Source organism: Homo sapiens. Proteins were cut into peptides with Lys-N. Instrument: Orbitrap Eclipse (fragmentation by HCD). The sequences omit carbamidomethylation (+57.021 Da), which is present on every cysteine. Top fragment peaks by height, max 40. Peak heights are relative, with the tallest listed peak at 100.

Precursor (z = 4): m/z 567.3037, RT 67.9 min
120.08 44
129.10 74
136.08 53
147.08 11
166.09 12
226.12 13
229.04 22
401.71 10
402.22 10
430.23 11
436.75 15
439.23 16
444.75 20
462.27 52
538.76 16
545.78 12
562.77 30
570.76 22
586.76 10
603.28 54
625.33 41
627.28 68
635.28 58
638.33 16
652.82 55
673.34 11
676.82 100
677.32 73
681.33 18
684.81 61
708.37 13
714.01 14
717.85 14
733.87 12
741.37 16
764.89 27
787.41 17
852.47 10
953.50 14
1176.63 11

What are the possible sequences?
  KWSVHIAMHPQVNIYSVTR, near certain, 99%

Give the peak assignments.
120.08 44 unknown
129.10 74 unknown
136.08 53 immonium Y
147.08 11 unknown
166.09 12 unknown
226.12 13 unknown
229.04 22 unknown
401.71 10 unknown
402.22 10 b3
430.23 11 unknown
436.75 15 unknown
439.23 16 b11^3
444.75 20 unknown
462.27 52 y4
538.76 16 unknown
545.78 12 b9^2
562.77 30 unknown
570.76 22 unknown
586.76 10 unknown
603.28 54 unknown
625.33 41 y5
627.28 68 unknown
635.28 58 unknown
638.33 16 b5
652.82 55 unknown
673.34 11 unknown
676.82 100 unknown
677.32 73 unknown
681.33 18 unknown
684.81 61 unknown
708.37 13 unknown
714.01 14 unknown
717.85 14 unknown
733.87 12 unknown
741.37 16 unknown
764.89 27 b13^2
787.41 17 unknown
852.47 10 y7
953.50 14 b8
1176.63 11 y10

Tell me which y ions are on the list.
y4, y5, y7 and y10.

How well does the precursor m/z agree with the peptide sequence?
With a calculated m/z of 567.3033, the error comes to +0.7 ppm.

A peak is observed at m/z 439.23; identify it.
Ion: b11^3. m/z: 439.23. Corresponds to the first 11 residues (KWSVHIAMHPQ), charge 3+.

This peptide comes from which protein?
Fascin (FSCN1, Q16658), residues 131 to 149.